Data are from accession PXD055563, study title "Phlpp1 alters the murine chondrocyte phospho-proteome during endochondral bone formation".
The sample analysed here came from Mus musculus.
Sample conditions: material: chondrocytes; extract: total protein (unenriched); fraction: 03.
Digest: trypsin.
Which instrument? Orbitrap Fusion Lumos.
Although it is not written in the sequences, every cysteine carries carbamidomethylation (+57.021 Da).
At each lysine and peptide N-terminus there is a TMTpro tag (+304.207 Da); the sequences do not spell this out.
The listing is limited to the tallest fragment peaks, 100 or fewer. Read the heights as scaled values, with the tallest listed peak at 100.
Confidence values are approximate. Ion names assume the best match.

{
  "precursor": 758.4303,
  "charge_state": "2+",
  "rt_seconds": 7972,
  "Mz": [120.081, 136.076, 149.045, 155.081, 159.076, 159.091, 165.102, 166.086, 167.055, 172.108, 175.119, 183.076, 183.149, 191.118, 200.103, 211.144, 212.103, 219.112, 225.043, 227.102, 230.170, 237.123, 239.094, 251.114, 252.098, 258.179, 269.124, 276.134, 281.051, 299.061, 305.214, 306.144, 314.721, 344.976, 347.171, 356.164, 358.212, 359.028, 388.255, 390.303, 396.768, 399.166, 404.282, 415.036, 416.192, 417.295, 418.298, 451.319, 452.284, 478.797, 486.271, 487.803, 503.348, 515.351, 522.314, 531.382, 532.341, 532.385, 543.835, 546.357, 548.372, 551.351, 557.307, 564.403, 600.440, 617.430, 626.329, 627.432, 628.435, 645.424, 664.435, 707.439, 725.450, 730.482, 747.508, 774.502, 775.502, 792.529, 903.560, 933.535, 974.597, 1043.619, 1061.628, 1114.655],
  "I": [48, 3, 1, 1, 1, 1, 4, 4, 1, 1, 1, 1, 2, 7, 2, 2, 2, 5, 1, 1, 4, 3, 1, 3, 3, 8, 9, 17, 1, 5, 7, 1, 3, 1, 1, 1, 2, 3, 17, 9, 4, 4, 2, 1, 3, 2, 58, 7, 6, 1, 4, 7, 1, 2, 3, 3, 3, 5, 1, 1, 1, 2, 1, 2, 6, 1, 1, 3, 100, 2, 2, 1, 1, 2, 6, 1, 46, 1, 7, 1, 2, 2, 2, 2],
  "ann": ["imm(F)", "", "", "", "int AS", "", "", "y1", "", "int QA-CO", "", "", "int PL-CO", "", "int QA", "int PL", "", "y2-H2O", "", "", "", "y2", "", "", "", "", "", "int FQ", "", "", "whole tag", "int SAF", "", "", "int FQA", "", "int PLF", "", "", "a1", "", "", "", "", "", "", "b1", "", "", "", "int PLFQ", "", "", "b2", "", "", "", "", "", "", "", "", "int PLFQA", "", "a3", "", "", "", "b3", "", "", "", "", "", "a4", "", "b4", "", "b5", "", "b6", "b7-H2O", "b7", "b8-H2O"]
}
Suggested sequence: LPLFQASAFAF (99%)
PTMs: only the fixed ones; Elemental formula: C69[13C]7H111N13[15N]2O17; Precursor error: +0.2 ppm; Intensity explained: 68%; Specificity: one end was not made by the enzyme